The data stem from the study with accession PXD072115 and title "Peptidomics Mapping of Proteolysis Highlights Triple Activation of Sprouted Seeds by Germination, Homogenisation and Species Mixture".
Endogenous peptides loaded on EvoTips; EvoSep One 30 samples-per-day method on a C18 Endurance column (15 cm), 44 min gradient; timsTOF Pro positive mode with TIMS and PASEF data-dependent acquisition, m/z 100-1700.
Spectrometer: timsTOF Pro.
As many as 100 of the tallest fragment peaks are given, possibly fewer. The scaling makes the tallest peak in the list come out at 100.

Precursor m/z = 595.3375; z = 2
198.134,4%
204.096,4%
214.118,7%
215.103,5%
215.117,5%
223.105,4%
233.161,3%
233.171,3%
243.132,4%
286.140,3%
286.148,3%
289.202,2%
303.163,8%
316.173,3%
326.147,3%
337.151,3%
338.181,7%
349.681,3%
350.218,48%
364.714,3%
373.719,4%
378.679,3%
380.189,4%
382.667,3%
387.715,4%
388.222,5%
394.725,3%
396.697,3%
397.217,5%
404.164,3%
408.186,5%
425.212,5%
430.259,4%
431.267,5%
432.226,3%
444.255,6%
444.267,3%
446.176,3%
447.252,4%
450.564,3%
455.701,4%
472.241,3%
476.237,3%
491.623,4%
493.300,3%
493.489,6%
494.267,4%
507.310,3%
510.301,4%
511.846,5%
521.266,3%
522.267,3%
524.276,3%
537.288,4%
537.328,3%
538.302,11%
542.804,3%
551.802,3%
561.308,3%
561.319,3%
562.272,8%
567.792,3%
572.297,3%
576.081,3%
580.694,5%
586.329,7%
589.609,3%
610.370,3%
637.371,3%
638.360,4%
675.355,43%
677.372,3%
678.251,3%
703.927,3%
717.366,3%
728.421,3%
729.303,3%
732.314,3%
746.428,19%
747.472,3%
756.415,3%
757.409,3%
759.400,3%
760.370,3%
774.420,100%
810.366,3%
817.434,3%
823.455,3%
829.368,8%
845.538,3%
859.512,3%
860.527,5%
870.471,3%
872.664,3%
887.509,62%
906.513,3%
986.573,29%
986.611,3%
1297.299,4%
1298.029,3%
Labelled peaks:
y(2): 204.096
int(VN): 214.118
y(3)-NH3: 286.140
y(3): 303.163
int(PNGG): 326.147
b(7)^2: 338.181
b(3): 350.218
b(8)^2: 387.715
int(PNGGV): 425.212
b(9)^2: 444.255
y(11)-NH3^2: 537.288
b(5): 561.319
prec-H2O^2: 586.329
b(7): 675.355
a(8): 746.428
b(8)-H2O: 756.415
b(8): 774.420
a(9): 859.512
b(9)-NH3: 870.471
b(9): 887.509
b(10): 986.573
Best hit: VLHPNGGVIVNA (99%)
PTMs: none; Molecular formula: C53H88N16O15; Precursor mass error: -0.9 ppm; Bonds covered: 6 of 11; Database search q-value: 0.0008; Species: Cicer arietinum; Observed mass: 1188.660 Da